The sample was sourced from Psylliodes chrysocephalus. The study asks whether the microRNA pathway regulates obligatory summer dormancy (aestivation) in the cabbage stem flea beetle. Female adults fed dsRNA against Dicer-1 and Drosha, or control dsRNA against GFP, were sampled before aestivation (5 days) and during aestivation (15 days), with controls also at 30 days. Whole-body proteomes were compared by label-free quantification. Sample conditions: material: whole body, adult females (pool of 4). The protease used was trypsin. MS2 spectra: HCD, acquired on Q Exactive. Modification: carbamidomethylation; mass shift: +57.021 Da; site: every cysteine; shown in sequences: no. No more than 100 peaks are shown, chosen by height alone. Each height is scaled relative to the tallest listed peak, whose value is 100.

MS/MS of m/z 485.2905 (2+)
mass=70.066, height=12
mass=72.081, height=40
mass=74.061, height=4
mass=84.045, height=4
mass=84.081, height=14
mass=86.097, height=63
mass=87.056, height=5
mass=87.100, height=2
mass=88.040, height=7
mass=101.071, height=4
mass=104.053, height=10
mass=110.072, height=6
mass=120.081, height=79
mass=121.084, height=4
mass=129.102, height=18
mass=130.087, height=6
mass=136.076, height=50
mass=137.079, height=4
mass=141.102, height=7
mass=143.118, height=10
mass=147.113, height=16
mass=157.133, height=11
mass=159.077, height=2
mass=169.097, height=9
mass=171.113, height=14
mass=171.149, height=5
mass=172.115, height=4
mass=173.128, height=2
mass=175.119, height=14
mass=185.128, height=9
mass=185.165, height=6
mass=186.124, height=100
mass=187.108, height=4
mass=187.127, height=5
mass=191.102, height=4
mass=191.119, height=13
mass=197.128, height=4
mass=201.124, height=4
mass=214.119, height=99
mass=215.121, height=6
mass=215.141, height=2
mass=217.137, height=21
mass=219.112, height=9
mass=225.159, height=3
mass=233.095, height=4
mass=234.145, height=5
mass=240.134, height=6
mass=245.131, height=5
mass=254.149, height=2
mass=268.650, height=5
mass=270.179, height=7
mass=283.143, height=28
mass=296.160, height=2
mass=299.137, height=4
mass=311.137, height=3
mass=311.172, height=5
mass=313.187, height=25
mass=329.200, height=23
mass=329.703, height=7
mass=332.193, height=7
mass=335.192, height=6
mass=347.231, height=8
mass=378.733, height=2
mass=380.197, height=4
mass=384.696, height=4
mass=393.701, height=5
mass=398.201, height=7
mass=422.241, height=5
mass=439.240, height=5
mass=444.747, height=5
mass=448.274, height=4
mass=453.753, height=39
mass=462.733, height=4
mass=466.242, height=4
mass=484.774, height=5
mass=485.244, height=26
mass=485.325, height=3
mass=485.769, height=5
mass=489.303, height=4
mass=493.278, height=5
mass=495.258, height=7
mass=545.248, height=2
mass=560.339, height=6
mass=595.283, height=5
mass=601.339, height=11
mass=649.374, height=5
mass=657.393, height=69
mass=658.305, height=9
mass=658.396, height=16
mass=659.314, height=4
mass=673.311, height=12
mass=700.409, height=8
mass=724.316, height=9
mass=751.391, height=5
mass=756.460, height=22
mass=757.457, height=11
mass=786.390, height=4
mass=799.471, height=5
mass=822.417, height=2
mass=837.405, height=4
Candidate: NVVPAAASLK, probability 99%
PTMs: none | Precursor error: +1.0 ppm | Intensity explained: 52% | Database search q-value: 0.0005 | Protein match: D-3-phosphoglycerate dehydrogenase (PSYICH_LOCUS5887, A0A9P0CTQ6) | Precursor neutral mass: 968.566 Da | Order not shown by the fragments: N1-V2, S8-L9
Marked peaks:
* 70.066 = imm P
* 72.081 = imm V
* 84.081 = imm K-NH3
* 86.097 = imm L/I
* 87.056 = a1
* 87.100 = imm L/I+i
* 129.102 = y1-H2O
* 130.087 = y1-NH3
* 141.102 = int. PA-CO
* 147.113 = y1
* 159.077 = int. AS
* 169.097 = int. PA
* 173.128 = int. SL-CO
* 186.124 = a2
* 187.127 = a2+i
* 197.128 = int. VP
* 201.124 = int. SL
* 214.119 = b2
* 215.121 = b2+i
* 240.134 = int. PAA
* 296.160 = b3-NH3
* 311.172 = int. PAAA
* 313.187 = b3
* 329.200 = y7²⁺
* 329.703 = y7²⁺+i
* 347.231 = y3
* 378.733 = y8²⁺
* 398.201 = int. PAAAS
* 489.303 = y5
* 560.339 = y6
* 657.393 = y7
* 658.396 = y7+i
* 756.460 = y8
* 757.457 = y8+i